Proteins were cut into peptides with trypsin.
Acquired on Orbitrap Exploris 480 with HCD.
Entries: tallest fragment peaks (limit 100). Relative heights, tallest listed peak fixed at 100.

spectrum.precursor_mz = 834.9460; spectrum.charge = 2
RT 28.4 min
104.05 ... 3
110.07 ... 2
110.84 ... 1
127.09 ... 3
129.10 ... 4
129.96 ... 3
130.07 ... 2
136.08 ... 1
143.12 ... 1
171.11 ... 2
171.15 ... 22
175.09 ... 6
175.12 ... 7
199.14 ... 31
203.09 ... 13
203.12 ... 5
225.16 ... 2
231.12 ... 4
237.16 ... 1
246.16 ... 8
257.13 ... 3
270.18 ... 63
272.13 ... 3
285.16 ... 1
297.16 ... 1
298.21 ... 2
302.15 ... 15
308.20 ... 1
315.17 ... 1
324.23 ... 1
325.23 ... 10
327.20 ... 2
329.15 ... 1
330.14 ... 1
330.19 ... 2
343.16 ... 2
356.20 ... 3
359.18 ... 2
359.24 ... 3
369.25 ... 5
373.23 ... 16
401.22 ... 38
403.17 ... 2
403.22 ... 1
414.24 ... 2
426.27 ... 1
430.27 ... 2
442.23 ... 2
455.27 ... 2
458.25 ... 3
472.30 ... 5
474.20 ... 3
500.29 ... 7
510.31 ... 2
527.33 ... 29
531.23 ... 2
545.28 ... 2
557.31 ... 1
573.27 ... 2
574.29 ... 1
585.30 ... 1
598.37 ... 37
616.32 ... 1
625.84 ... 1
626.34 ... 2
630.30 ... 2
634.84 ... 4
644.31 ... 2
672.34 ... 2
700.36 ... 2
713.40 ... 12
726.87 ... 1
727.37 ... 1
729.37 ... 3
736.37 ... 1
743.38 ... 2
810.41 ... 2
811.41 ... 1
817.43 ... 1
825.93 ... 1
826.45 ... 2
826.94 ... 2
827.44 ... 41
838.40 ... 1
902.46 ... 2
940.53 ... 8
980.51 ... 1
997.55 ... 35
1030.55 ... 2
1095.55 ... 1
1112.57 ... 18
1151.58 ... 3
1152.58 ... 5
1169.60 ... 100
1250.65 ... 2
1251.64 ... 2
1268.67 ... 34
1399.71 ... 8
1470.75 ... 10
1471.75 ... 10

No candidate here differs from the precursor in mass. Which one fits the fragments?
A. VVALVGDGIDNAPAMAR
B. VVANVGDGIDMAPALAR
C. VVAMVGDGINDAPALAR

C, i.e. VVAMVGDGINDAPALAR.

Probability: 0.99
Fragment ions: y1 (175.12), y2 (246.16), y3 (359.24), y5 (527.33), y6 (598.37), y7 (713.40), y8 (827.44), y9 (940.53), y10 (997.55), y11 (1112.57), y12 (1169.60), y12++ (585.30), y13 (1268.67), y13++ (634.84), y14 (1399.71), y14++ (700.36), y15 (1470.75), b2 (199.14), b3 (270.18), b4 (401.22), b5 (500.29), b6 (557.31), b7 (672.34), b8 (729.37), y5-NH3 (510.31), y8-NH3 (810.41), y11-NH3 (1095.55), y12-H2O (1151.58), y13-H2O (1250.65), y13-NH3 (1251.64), y13-H2O++ (625.84), y15-H2O++ (726.87), a2 (171.15), a4 (373.23), a5 (472.30), int(VA-CO) (143.12), int(VA) (171.11), int(AM-CO) (175.09), int(AM) (203.09), int(MV-CO) (203.12), int(MV) (231.12), int(VGD) (272.13), int(VAM) (302.15), int(VGDG) (329.15), int(IND) (343.16), int(AMVG) (359.18), int(MVGD) (403.17), imm M (104.05), y13-H2O++ iso1 (626.34), y15-H2O++ iso1 (727.37), y15 iso1 (1471.75)